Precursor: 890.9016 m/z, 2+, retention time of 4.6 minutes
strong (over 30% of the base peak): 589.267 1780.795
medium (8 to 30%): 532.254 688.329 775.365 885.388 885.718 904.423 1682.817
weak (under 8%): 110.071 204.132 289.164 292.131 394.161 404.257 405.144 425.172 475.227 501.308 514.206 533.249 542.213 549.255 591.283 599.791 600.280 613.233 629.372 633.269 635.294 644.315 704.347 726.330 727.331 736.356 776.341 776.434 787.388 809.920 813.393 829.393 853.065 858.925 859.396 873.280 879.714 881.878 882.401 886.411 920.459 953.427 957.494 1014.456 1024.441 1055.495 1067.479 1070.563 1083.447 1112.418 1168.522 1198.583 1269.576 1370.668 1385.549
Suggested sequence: DAAM[Oxidation]HALGLT[Phospho]GDQTVGK, more likely than not; DAAM[Oxidation]HALGLTGDQT[Phospho]VGK, less likely
Localization is not certain.
Peak identities (best match): 204.132 y2, 404.257 y4, 704.347 y7, 885.388 y8, 1055.495 y10, 405.144 b4, 542.213 b5, 613.233 b6, 726.330 b7, 787.388 y8-H3PO4, 957.494 y10-H3PO4, 881.878 parent-H2O++, 882.401 parent-NH3++, 110.071 imm H

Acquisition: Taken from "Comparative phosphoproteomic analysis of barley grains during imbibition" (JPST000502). The study asks how after-ripening, which reduces grain dormancy, changes phosphosignaling in barley embryos during water imbibition. Freshly harvested and after-ripened half-grains were imbibed for 0, 1, 3 and 10 h, and the phosphoproteomes of the dissected embryos were compared. Embryos from imbibed half-grains were extracted in 8 M urea, digested with Lys-C and trypsin, and SDB-XC desalted. Phosphopeptides were enriched by HAMMOC titania tips and analysed by LC-MS/MS on a TripleTOF 5600. The sample: organism: Hordeum vulgare; strain: Golden Promise; material: embryo; extract: phosphopeptide enrichment (HAMMOC, titania). The enzyme used for digestion was trypsin. Instrument used: TripleTOF 5600.